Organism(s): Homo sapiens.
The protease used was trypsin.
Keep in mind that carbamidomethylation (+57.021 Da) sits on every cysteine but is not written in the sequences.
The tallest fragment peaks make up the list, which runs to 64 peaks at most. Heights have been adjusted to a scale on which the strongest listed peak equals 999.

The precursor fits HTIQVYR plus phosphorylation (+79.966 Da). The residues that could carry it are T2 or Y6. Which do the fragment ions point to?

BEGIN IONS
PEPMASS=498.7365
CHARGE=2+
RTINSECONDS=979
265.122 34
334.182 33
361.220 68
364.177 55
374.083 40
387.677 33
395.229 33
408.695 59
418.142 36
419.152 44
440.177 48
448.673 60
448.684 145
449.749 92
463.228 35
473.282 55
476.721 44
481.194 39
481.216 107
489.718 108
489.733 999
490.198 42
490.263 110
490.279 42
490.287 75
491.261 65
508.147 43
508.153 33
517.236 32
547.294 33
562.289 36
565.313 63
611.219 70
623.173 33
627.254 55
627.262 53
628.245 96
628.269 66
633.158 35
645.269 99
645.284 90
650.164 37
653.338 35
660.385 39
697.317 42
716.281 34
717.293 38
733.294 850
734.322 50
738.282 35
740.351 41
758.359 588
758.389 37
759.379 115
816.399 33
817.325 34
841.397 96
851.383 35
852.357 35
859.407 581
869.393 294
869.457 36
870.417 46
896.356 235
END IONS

Y6 accounts for y2 at 418.142, y4 at 645.269 and y5 at 758.359, which T2 cannot do. Result: site Y6, HTIQVY(+79.97)R.

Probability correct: 98%
Explained peaks: 334.18: b3-H2O; 418.14: y2; 449.75: precursor-H3PO4++; 463.23: b4-NH3; 489.73: precursor-H2O++; 562.29: b5-NH3; 627.26: y4-H2O; 628.25: y4-NH3; 645.27: y4; 758.36: y5; 841.40: y6-H2O; 859.41: y6